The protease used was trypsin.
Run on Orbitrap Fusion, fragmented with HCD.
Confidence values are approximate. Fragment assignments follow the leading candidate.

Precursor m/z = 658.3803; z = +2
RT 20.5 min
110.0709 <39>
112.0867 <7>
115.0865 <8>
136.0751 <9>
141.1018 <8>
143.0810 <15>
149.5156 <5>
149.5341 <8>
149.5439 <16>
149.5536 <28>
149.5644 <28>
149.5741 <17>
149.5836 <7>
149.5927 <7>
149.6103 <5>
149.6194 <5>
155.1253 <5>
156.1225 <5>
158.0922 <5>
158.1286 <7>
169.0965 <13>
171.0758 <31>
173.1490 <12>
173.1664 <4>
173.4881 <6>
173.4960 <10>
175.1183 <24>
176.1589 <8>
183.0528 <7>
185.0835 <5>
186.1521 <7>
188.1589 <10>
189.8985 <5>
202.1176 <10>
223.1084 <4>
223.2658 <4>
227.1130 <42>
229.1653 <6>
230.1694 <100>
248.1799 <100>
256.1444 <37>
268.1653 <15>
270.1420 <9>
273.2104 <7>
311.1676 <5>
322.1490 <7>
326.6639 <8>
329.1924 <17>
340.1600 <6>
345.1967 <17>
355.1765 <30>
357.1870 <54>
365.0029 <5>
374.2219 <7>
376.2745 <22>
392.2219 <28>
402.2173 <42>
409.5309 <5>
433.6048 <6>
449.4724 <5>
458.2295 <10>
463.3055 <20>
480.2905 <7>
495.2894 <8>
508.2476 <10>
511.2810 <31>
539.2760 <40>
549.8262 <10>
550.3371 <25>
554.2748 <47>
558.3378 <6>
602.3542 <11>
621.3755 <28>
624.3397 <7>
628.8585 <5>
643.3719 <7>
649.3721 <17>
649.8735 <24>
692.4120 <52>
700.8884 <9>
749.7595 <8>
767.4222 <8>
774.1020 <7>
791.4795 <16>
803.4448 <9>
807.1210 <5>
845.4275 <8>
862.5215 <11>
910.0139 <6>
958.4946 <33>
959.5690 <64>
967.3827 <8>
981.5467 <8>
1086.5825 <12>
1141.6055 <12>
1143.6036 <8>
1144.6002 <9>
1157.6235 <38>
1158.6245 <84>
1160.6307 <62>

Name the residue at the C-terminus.
Lysine [K].

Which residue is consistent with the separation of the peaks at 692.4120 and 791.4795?
The spacing of 99.0675 matches valine (V), whose residue mass is 99.0684.

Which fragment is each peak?
* 230.1694 = whole tag
* 959.5690 = y8
* 357.1870 = b3
* 692.4120 = y5
* 621.3755 = y4
* 550.3371 = y3
* 649.8735 = parent-H2O++ iso1
* 376.2745 = y1
* 463.3055 = y2
* 649.3721 = parent-H2O++
* 329.1924 = a3
* 791.4795 = y6
* 268.1653 = int PAV
* 862.5215 = y7
* 508.2476 = b5-NH3
* 549.8262 = y9-NH3++
* 480.2905 = y8++
* 112.0867 = immonium R-NH3
* 624.3397 = b6
* 558.3378 = y9++
* 340.1600 = b3-NH3

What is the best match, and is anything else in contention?
* (ac)-ASRPAVAASSK(tmt)	firm, 99%

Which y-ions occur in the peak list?
y1, y2, y3, y4, y5, y6, y7, y8 and y9.

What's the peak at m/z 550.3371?
m/z 550.3371: y3, the last 3 residues (SSK), charge 1+.

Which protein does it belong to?
Cytochrome b-c1 complex subunit 7 (UQCRB, A0A4X1U2M7), residues 2 to 12.

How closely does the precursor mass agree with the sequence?
The mass error is +0.1 ppm, as the calculated m/z is 658.3802.